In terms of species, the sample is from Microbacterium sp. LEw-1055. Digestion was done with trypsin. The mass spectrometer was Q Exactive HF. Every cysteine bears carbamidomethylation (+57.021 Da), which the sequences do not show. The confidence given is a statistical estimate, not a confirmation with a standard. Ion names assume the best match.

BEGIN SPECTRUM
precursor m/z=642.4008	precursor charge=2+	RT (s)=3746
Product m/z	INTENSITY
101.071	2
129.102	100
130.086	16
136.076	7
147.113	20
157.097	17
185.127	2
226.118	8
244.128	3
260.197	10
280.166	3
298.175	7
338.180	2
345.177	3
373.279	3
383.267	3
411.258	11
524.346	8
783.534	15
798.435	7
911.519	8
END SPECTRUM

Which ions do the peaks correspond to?
147.113 = y1 +K | 260.197 = y2 +L | 373.279 = y3 +I | 783.534 = y7 | 157.097 = b2 +GV | 798.435 = b8 | 911.519 = b9 +I | 130.086 = y1-NH3 | 383.267 = y7-H2O(2+) | 129.102 = a2 | 244.128 = int(DK) | 280.166 = int(PSL-H2O) | 298.175 = int(PSL) | 345.177 = int(TDK) | 411.258 = int(PSLI) | 524.346 = int(PSLII)

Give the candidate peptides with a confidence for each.
GVTDKPSLIILK - 99%